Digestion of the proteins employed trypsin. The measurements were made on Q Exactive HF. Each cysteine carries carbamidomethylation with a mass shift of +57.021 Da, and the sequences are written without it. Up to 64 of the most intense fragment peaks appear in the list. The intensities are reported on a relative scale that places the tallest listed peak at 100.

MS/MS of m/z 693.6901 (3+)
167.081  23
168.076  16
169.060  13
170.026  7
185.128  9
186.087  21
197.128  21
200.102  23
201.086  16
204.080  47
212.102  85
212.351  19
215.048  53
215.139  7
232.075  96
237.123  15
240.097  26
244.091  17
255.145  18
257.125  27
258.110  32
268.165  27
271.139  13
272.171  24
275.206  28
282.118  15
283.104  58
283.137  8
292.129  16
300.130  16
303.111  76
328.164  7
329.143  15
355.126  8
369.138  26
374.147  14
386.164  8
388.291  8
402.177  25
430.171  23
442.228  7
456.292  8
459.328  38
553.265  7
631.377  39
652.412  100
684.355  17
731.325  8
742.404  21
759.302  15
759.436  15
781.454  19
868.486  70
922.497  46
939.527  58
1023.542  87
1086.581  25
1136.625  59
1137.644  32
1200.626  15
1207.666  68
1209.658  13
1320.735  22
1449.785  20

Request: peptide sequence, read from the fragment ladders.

The precursor's neutral mass is 2078.048 Da, given m/z 693.6901 and charge 3+.

Start at 19.018 (water plus a proton) and follow the y series from the C-terminus:
y2 275.206: +256.188 = a gap consistent with K + K
y3 388.291: +113.085 = L/I
y4 459.328: +71.037 = A
y6 631.377: +172.049 = possibly D + G
y7 759.436: +128.059 = Q
y8 922.497: +163.061 = Y
y9 1023.542: +101.045 = T
y10 1136.625: +113.083 = L/I
y11 1207.666: +71.041 = A
y12 1320.735: +113.069 = L/I
y13 1449.785: +129.050 = E
Subtracting the last y ion from MH+: 629.27 = a stretch of undetermined residues

Starting from a proton (1.007), the b series reads from the N-terminus:
b2 232.075: +231.068 = possibly A + C(+57.02)
b3 303.111: +71.036 = A
b4 374.147: +71.036 = A
b? 759.302: +385.155 = a stretch of undetermined residues

Across the two ladders, b 374.147 to the complement of y 1449.785: 256.13 = a gap consistent with Q + Q

That gives <231.068>AA<256.13>ELALTYQ<172.049>AL<256.188>; these steps do not settle the rest. L = Leu or Ile.

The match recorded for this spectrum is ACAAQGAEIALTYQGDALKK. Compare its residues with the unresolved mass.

231.068 = AC[+57.0215] (calculated 231.068)
256.13 = QGA (calculated 256.117)
172.049 = GD (calculated 172.048)
256.188 = KK (calculated 256.190)
Calculated mass 2078.047 Da; observed 2078.048 Da.

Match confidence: near certain
Fragment ions: b2+ at 232.075; y9+ at 1023.542; b3+ at 303.111; y11+ at 1207.666; y10+ at 1136.625; a2+ at 204.080; y8+ at 922.497; y6+ at 631.377; y4+ at 459.328; internal-GAE at 258.110; y2+ at 275.206; internal-AQG at 257.125; internal-GAE-H2O at 240.097; y12+ at 1320.735; y7-NH3+ at 742.404; y13+ at 1449.785; internal-GDA at 244.091; b8+ at 759.302; y7+ at 759.436; b4+ at 374.147; internal-AAQ at 271.139; y3+ at 388.291; internal-QGAE at 386.164